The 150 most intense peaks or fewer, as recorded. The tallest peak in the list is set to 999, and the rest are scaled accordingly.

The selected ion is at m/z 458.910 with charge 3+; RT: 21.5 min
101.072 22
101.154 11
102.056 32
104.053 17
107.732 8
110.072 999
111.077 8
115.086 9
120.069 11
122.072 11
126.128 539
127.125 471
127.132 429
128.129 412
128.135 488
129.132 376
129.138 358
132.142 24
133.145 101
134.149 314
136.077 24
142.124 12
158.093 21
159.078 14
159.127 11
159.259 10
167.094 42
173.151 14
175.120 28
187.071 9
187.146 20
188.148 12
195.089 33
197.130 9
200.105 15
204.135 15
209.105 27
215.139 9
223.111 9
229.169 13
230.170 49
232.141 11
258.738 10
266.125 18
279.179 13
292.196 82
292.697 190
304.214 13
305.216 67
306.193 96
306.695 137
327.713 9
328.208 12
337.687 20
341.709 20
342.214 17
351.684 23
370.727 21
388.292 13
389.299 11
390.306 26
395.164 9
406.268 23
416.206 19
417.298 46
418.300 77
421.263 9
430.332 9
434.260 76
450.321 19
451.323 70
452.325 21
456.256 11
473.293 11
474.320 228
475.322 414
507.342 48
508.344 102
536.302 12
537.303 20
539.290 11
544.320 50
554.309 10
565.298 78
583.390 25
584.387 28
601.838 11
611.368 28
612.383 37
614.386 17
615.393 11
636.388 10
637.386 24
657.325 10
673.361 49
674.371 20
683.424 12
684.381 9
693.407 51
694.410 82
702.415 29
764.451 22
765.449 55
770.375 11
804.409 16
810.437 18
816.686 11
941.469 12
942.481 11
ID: (tmtpro)-EMHEAQLGR
Conf.: 0.98
Elemental formula: C51[13C]7H96N16[15N]2O18S
Theoretical neutral mass: 1373.7046 Da
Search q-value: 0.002
Protein: E3 ubiquitin-protein ligase TRIM41 (Trim41, Q5NCC3)
Position in protein: 337-345
Organism: Mus musculus
Neutral mass: 1373.708 Da
Residues whose order the peaks leave open: Q6-L7
Fragment matches: {"101.07": "immonium Q", "102.06": "immonium E", "104.05": "immonium M", "110.07": "immonium H", "111.08": "immonium H iso1", "126.13": "reporter ion", "127.13": "reporter ion", "127.13": "reporter ion", "128.13": "reporter ion", "128.14": "reporter ion", "129.13": "reporter ion", "129.14": "reporter ion", "132.14": "reporter ion", "133.15": "reporter ion", "134.15": "reporter ion", "158.09": "y1-NH3+", "175.12": "y1+", "232.14": "y2+", "305.22": "intact tag", "351.68": "b3++", "406.27": "a1+", "416.21": "b4++", "434.26": "b1+", "456.26": "y4-NH3+", "473.29": "y4+", "537.30": "a2+", "544.32": "y5+", "565.30": "b2+", "673.36": "y6+", "810.44": "y7+", "941.47": "y8+"}
Another precursor seems to contribute: (tmtpro)-LGHAGEGK(tmtpro) (3+), giving y1+ 451.32, b2+ 475.32, y2+ 508.34, b3+ 612.38, y3+ 637.39, b4+ 683.42, y4+ 694.41, y5+ 765.45

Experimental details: Species sampled: Mus musculus. Experimental condition: material: medial prefrontal cortex. The digestion used trypsin. Spectrometer: Orbitrap Fusion Lumos.